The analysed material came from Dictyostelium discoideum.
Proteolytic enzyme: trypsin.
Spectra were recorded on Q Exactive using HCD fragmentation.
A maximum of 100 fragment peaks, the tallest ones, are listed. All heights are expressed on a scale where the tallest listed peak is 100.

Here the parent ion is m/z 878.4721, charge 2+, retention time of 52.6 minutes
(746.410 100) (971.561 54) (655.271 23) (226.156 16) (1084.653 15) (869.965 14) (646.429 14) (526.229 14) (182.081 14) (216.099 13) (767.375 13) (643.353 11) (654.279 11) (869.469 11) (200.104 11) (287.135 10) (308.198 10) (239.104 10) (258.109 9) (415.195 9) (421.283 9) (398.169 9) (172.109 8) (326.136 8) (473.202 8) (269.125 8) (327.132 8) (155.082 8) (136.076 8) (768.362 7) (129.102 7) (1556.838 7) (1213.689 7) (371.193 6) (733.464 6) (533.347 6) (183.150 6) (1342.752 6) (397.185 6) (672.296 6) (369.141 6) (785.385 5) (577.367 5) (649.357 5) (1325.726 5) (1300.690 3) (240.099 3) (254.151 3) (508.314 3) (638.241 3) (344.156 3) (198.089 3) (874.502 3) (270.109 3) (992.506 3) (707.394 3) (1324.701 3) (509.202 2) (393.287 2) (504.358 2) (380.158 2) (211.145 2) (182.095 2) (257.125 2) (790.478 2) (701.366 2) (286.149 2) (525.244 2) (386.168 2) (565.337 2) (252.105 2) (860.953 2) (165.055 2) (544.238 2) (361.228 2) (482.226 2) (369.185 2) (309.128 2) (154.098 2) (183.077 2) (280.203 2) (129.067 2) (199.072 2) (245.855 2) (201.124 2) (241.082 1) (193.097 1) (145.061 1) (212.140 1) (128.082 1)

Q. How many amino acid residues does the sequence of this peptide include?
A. Residue count: 16.

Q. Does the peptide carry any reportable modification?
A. No modification to report.

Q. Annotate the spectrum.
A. 136.076 = imm(Y), 145.061 = internal-SG, 172.109 = a2, 182.081 = y1, 182.095 = b2-18, 183.077 = b2-17, 183.150 = internal-LP-28, 198.089 = internal-SQ-18, 200.104 = b2, 201.124 = internal-LS, 211.145 = internal-LP, 216.099 = internal-SQ, 226.156 = internal-PK, 239.104 = y2, 240.099 = internal-QE-18, 257.125 = internal-QQ, 258.109 = internal-QE, 269.125 = b3-18, 270.109 = b3-17, 287.135 = b3, 308.198 = internal-PPI, 326.136 = y3, 344.156 = internal-SQQ, 371.193 = internal-QEL, 386.168 = internal-QQE, 397.185 = b4-18, 398.169 = b4-17, 415.195 = b4, 421.283 = internal-PPIL, 473.202 = internal-SQQE, 508.314 = internal-PPILS, 525.244 = b5-18, 526.229 = b5-17, 533.347 = internal-PKPPI, 565.337 = internal-PPILSG, 646.429 = internal-PKPPIL, 649.357 = y6, 654.279 = b6-18, 655.271 = b6-17, 672.296 = b6, 707.394 = b13-17(2+), 746.410 = y7, 767.375 = b7-18, 768.362 = b7-17, 785.385 = b7, 869.469 = prec-18(2+), 869.965 = prec-17(2+), 874.502 = y8, 971.561 = y9, 1084.653 = y10, 1213.689 = y11, 1300.690 = b12-17, 1556.838 = y14

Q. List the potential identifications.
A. QASQQELPKPPILSGY
Posterior probability: 0.99

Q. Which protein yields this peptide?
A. PH domain-containing protein DDB_G0275795 (DDB_G0275795, Q1ZXL0), residues 115 to 130.

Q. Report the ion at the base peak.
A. m/z: 746.410 | Ion: y7 | Description: the last 7 residues (PPILSGY), charge 1+

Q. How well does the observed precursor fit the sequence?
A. The expected m/z is 878.4674, making the error +5.3 ppm.